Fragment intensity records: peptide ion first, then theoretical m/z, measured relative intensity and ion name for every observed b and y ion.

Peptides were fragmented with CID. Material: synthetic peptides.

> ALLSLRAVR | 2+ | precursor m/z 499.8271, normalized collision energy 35
<peaks>
824.535 | 999 b8+
175.119 | 573 y1+
407.767 | 341 y7++
185.128 | 329 b2+
345.224 | 256 y3+
464.309 | 195 y8++
654.430 | 158 b6+
701.442 | 134 y6+
725.467 | 134 b7+
351.224 | 122 y6++
298.213 | 73 b3+
385.245 | 73 b4+
274.187 | 61 y2+
307.708 | 61 y5++
614.410 | 61 y5+
814.526 | 61 y7+
327.719 | 24 b6++
363.237 | 24 b7++
251.166 | 12 y4++
412.771 | 12 b8++
</peaks>

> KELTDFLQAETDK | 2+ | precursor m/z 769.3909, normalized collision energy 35
<peaks>
951.478 | 999 y8+
1280.637 | 743 y11+
1409.679 | 719 y12+
1167.553 | 634 y10+
1066.505 | 560 y9+
587.304 | 512 b5+
563.267 | 463 y5+
804.410 | 414 y7+
1391.669 | 402 b12+
1175.594 | 329 b10+
691.326 | 317 y6+
975.515 | 292 b8+
847.456 | 268 b7+
363.187 | 207 y3+
734.372 | 183 b6+
1046.552 | 171 b9+
492.230 | 158 y4+
371.229 | 134 b3+
588.301 | 134 b10++
472.277 | 97 b4+
1276.642 | 97 b11+
258.145 | 61 b2+
262.140 | 61 y2+
705.343 | 37 y12++
638.825 | 24 b11++
696.338 | 24 b12++
640.822 | 12 y11++
</peaks>

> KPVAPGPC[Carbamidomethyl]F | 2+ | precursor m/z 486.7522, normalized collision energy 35
<peaks>
577.244 | 999 y5+
396.261 | 979 b4+
404.213 | 549 b8++
648.281 | 360 y6+
807.418 | 270 b8+
325.223 | 260 b3+
166.086 | 110 y1+
550.335 | 110 b6+
326.117 | 90 y2+
423.170 | 90 y3+
226.155 | 70 b2+
647.388 | 40 b7+
324.197 | 20 b7++
747.349 | 20 y7+
480.191 | 10 y4+
493.313 | 10 b5+
</peaks>

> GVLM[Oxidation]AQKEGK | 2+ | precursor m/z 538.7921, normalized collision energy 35
<peaks>
460.747 | 999 y8++
873.450 | 874 b8+
461.272 | 749 y4+
660.367 | 687 y6+
204.134 | 500 y2+
510.281 | 500 y9++
404.205 | 375 y7++
807.403 | 375 y7+
589.330 | 250 y5+
616.312 | 250 b6+
920.487 | 250 y8+
930.471 | 250 b9+
270.181 | 187 b3+
333.177 | 187 y3+
488.254 | 187 b5+
744.407 | 187 b7+
417.217 | 125 b4+
465.739 | 125 b9++
437.229 | 62 b8++
</peaks>

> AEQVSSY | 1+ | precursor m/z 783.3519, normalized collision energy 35
<peaks>
602.278 | 999 b6+
428.214 | 769 b4+
515.246 | 599 b5+
329.146 | 350 b3+
583.272 | 240 y5+
455.214 | 90 y4+
712.315 | 30 y6+
269.113 | 20 y2+
356.145 | 20 y3+
</peaks>

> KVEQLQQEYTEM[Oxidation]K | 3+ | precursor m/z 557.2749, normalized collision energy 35
<peaks>
687.302 | 999 y5+
524.238 | 719 y4+
492.261 | 689 b8++
598.356 | 679 b5+
472.705 | 649 y7++
726.414 | 639 b6+
816.344 | 589 y6+
427.740 | 539 b7++
363.711 | 480 b6++
944.403 | 460 y7+
536.734 | 380 y8++
688.838 | 380 b11++
485.272 | 350 b4+
357.213 | 270 b3+
573.793 | 260 b9++
657.306 | 260 y10++
593.276 | 200 y9++
423.191 | 160 y3+
624.317 | 160 b10++
762.356 | 160 b12++
344.155 | 140 y5++
721.827 | 140 y11++
854.473 | 120 b7+
294.148 | 100 y2+
299.682 | 100 b5++
983.516 | 100 b8+
228.171 | 90 b2+
408.676 | 70 y6++
771.361 | 50 y12++
212.099 | 30 y3++
243.140 | 30 b4++
262.623 | 30 y4++
1072.462 | 20 y8+
</peaks>

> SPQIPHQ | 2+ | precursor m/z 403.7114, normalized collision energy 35
<peaks>
381.188 | 999 y3+
360.195 | 500 y6++
622.331 | 370 y5+
426.235 | 310 b4+
494.272 | 270 y4+
185.092 | 190 b2+
313.151 | 160 b3+
311.669 | 140 y5++
147.076 | 130 y1+
660.346 | 120 b6+
284.135 | 70 y2+
523.287 | 10 b5+
</peaks>

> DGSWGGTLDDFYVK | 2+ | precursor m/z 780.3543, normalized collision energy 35
<peaks>
1114.542 | 999 y10+
650.814 | 500 y11++
1057.520 | 500 y9+
899.451 | 330 y7+
1000.499 | 210 y8+
786.367 | 190 y6+
671.340 | 150 y5+
694.330 | 140 y12++
556.313 | 130 y4+
1413.596 | 130 b13+
409.245 | 100 y3+
503.188 | 80 b5+
889.369 | 80 b9+
1300.621 | 80 y11+
1151.464 | 70 b11+
1314.527 | 70 b12+
1004.396 | 60 b10+
661.258 | 50 b7+
722.841 | 50 y13++
246.181 | 40 y2+
446.167 | 40 b4+
260.088 | 20 b3+
557.774 | 20 y10++
560.210 | 20 b6+
</peaks>

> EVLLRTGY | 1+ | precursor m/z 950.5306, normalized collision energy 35
<peaks>
769.457 | 999 b7+
821.488 | 999 y7+
611.388 | 500 b5+
712.435 | 250 b6+
722.420 | 130 y6+
609.336 | 120 y5+
342.202 | 80 b3+
496.251 | 70 y4+
455.286 | 40 b4+
340.150 | 20 y3+
</peaks>

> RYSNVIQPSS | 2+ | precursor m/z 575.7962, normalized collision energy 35
<peaks>
861.458 | 999 b7+
290.135 | 619 y3+
733.399 | 230 b6+
418.193 | 140 y4+
523.275 | 90 b9++
620.315 | 60 b5+
479.759 | 40 b8++
531.277 | 40 y5+
193.082 | 20 y2+
431.233 | 20 b7++
</peaks>